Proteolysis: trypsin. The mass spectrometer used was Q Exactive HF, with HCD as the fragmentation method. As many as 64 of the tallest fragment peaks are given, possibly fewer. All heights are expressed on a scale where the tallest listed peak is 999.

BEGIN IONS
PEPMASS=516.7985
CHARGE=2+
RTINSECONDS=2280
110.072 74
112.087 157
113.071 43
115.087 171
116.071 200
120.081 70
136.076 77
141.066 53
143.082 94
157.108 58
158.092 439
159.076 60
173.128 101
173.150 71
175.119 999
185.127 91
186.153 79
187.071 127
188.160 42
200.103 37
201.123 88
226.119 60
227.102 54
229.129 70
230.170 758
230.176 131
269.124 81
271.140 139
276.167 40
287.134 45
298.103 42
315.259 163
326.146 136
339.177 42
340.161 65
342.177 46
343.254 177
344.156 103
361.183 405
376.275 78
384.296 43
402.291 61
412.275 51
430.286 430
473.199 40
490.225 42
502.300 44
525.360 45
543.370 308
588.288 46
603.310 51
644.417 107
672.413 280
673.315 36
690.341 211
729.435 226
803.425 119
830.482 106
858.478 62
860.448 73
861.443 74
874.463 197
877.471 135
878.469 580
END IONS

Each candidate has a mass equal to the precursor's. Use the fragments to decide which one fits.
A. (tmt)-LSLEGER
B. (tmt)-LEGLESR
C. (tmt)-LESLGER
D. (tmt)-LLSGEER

Which one? A, (tmt)-LSLEGER. Count of matched b and y ions: 11 for A, 4 for B, 7 for C and 7 for D.

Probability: 0.98
Fragment matches:
ion	m/z
y1	175.119
y3	361.183
y4	490.225
y5	603.310
y6	690.341
b1	343.254
b2	430.286
b3	543.370
b4	672.413
b5	729.435
b6	858.478
y1-H2O	157.108
y1-NH3	158.092
y2-NH3	287.134
y3-NH3	344.156
y4-NH3	473.199
y6-NH3	673.315
b2-H2O	412.275
b3-H2O	525.360
a1	315.259
a2	402.291
a4	644.417
a6	830.482
internal EG-CO	159.076
internal SL-CO	173.128
internal EG	187.071
internal SL	201.123
imm. R-NH3	112.087
tag ion	230.170